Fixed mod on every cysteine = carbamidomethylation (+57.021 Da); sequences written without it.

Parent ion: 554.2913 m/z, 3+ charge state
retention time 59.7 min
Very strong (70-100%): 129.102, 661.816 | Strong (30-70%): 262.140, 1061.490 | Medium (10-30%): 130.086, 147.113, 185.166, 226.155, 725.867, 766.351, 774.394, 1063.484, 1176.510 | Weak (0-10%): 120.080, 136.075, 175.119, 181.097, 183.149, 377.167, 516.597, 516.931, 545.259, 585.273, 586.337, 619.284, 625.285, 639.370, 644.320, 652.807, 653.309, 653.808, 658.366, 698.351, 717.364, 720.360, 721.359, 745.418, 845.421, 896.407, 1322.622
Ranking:
- LPKPSRDELFTDDK - 99%
Formula: C73H117N19O25 | Theoretical neutral mass: 1659.8468 Da | Precursor error: +3.2 ppm | Backbone bonds with an ion: 7 of 13 | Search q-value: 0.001 | Source protein: Carnitine O-palmitoyltransferase 2, mitochondrial (CPT2, P23786) | Protein's organism: Homo sapiens
Fragment annotation:
  147.113 y(1)
  262.140 y(2)
  377.167 y(3)
  625.285 y(5)
  1322.622 y(11)
  661.816 y(11)²⁺
  725.867 y(12)²⁺
  774.394 y(13)²⁺
  516.597 y(13)³⁺
  129.102 y(1)-H2O
  130.086 y(1)-NH3
  720.360 y(6)-H2O
  652.807 y(11)-H2O²⁺
  653.309 y(11)-NH3²⁺
  183.149 a(2)
  226.155 internal PK
  698.351 internal PSRDEL
  120.080 F immonium
  516.931 y(13)³⁺+i
  653.808 y(11)-NH3²⁺+i

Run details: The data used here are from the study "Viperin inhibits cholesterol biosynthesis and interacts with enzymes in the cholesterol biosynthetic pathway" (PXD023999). organism=Homo sapiens. Recorded for this sample: strain: HEK293T; material: cells; genotype: 3x-FLAG-viperin overexpression; treatment: anti-FLAG pull-down; extract: anti-FLAG immunoprecipitation. Cleaved with trypsin. MS2 spectra: HCD, acquired on Orbitrap Fusion.